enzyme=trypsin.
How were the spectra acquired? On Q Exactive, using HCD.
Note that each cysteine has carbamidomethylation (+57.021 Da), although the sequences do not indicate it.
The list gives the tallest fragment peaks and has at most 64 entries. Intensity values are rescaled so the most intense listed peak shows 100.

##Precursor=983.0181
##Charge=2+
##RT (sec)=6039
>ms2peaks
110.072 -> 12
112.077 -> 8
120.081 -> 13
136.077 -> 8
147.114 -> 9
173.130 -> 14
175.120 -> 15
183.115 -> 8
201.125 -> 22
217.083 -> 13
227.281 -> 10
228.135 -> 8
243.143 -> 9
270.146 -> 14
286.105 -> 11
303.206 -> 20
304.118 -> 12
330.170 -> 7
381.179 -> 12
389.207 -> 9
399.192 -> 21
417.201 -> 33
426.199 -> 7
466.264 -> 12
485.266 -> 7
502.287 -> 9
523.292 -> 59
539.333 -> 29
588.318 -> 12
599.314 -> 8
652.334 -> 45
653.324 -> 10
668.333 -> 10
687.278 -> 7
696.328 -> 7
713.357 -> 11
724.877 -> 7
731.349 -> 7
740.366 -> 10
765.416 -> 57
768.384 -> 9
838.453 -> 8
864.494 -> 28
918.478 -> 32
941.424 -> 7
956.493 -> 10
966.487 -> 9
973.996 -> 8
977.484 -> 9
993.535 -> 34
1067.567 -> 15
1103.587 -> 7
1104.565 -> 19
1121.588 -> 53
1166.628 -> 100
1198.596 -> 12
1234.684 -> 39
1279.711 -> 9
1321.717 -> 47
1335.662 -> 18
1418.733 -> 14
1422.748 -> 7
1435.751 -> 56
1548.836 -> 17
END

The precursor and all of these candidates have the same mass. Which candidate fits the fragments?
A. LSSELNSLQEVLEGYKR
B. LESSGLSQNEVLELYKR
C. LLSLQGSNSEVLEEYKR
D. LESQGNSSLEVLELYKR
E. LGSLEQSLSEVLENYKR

A (LSSELNSLQEVLEGYKR). Matched b and y ions: 14 for A, 4 for B, 1 for C, 2 for D and 1 for E.

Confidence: 99%
Matched peaks:
136.08	imm Y
173.13	a2
175.12	y1
183.12	b2-H2O
201.13	b2
217.08	internal SE
228.14	internal LN
270.15	b3-H2O
399.19	b4-H2O
417.20	b4
523.29	y4
652.33	y5
713.36	b7-H2O
731.35	b7
765.42	y6
864.49	y7
974.00	prec-H2O^2
993.54	y8
1103.59	y9-H2O
1104.57	y9-NH3
1121.59	y9
1234.68	y10
1321.72	y11
1418.73	y12-NH3
1435.75	y12
1548.84	y13